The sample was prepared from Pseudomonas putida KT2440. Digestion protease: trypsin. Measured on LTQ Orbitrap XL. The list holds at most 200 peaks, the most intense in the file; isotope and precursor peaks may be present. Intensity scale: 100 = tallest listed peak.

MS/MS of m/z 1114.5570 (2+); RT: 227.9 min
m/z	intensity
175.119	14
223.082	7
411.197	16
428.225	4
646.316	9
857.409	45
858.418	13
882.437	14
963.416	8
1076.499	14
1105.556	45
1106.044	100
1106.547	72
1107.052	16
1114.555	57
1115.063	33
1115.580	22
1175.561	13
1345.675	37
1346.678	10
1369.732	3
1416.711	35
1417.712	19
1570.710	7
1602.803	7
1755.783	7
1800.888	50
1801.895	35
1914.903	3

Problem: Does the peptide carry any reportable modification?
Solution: No modification to report.

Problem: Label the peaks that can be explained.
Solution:
175.119,y1+
411.197,b4-NH3+
428.225,b4+
646.316,y5+
963.416,y8+
1076.499,y9+
1105.556,precursor-H2O++
1106.044,precursor-NH3++
1106.547,precursor-NH3++ M+1
1107.052,precursor-NH3++ M+2
1114.555,precursor++
1115.063,precursor++ M+1
1175.561,y10+
1345.675,y12+
1346.678,y12+ M+1
1416.711,y13+
1417.712,y13+ M+1
1602.803,y14+
1800.888,y16+
1801.895,y16+ M+1

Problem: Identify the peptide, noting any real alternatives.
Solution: QGKNPTWAGLVLAMDELNDR
Confidence: secure

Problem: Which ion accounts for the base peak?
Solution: The ion precursor-NH3++ gives the peak at m/z 1106.044; it corresponds to the whole peptide after loss of ammonia.

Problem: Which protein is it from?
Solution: oligopeptidase A (prlC, Q88RN3), residues 46 to 65.